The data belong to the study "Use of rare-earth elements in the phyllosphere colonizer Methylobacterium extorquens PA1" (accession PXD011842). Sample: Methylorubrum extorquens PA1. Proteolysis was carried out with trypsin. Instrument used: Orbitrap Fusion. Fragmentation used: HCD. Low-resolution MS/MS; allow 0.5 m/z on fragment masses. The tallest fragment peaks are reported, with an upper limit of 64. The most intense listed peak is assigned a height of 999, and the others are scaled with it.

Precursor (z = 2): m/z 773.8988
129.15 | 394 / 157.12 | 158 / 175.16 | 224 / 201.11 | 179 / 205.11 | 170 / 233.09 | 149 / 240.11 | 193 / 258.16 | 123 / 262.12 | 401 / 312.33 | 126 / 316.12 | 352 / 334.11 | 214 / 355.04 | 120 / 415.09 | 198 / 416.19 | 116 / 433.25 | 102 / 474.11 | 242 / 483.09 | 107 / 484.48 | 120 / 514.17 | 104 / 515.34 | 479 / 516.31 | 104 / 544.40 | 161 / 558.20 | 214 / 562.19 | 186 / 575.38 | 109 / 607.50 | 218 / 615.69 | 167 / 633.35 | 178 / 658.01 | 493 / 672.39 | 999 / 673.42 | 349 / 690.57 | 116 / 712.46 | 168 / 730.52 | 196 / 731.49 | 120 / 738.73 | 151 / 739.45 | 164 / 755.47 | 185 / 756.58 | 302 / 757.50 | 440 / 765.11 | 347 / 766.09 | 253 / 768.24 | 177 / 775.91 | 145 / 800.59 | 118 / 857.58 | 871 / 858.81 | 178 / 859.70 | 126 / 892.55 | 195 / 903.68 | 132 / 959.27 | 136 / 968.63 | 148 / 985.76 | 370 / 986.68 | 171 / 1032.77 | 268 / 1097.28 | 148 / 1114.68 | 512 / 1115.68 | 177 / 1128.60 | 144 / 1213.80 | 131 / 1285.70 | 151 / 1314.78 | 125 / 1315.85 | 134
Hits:
* TMTVEQGKPLAESR | secure, 99%
Modifications: none
Molecular formula: C64H111N19O23S
Precursor error: +0.6 ppm
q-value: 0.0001
Neutral mass: 1545.783 Da
Order taken from the database: T1-M2, L10-E12
Assigned peaks: 157.12 y(1)-H2O, 175.16 y(1), 205.11 a(2), 233.09 b(2), 262.12 y(2), 316.12 b(3)-H2O, 334.11 b(3), 415.09 b(4)-H2O, 433.25 b(4), 544.40 b(5)-H2O, 558.20 y(10)++ or y(5)-NH3, 562.19 b(5), 575.38 y(5), 607.50 y(11)++, 658.01 y(12)++, 672.39 y(6), 673.42 y(6) isotope, 690.57 b(6), 765.11 p-H2O++, 800.59 y(7), 857.58 y(8), 968.63 y(9)-NH3, 985.76 y(9), 986.68 y(9) isotope, 1114.68 y(10), 1115.68 y(10) isotope, 1213.80 y(11), 1285.70 b(12), 1314.78 y(12)